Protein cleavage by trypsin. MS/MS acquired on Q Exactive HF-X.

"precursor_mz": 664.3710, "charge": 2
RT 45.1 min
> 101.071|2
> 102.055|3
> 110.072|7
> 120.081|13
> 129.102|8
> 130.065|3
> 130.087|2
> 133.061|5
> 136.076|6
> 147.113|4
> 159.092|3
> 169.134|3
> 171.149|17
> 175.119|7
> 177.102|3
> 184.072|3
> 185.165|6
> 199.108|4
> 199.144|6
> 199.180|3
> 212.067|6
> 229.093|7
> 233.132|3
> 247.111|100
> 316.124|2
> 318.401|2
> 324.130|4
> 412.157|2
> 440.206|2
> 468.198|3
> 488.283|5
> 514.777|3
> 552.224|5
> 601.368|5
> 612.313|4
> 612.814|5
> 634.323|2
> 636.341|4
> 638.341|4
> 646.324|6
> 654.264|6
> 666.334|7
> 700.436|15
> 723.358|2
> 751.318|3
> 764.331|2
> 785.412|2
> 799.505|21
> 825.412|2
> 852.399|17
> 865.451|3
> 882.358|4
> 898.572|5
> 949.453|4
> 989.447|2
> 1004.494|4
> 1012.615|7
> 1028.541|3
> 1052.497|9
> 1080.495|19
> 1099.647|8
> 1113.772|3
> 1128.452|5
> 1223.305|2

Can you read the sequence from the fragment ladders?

At charge 2+, a precursor m/z of 664.3710 gives a neutral mass of 1326.727 Da.

Here is the y series, read from the C-terminus and starting from water plus a proton (19.018):
y1 175.119: +156.101 = R
y? 488.283: +313.164 = a gap of unknown composition
y? 601.368: +113.085 = L/I
y? 700.436: +99.068 = V
y? 799.505: +99.069 = V
y? 898.572: +99.067 = V
y? 1012.615: +114.043 = N
y? 1099.647: +87.032 = S
From the last y ion to the whole peptide (MH+): 228.09 = tentatively M + P, or N + N, order unknown

b ladder from the N-terminus, baseline proton = 1.007:
b2 229.093: +228.086 = tentatively M + P, or N + N, order unknown
b3 316.124: +87.031 = S

Sequence with mass gaps: [228.086 Da]SNVVVL[313.164 Da]R. Any L could be I.

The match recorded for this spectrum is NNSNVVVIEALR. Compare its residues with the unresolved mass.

228.086 Da is NN, whose residues add up to 228.086.
313.164 Da is EAL, whose residues add up to 313.164.
Calculated mass 1326.726 Da; observed 1326.727 Da.

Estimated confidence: confident, 99%
Assigned peaks: 175.12 is y1, 488.28 is y4, 601.37 is y5, 700.44 is y6, 799.51 is y7, 898.57 is y8, 1012.62 is y9, 1099.65 is y10, 229.09 is b2, 316.12 is b3, 212.07 is b2-NH3, 412.16 is b4-H2O, 102.06 is imm(E)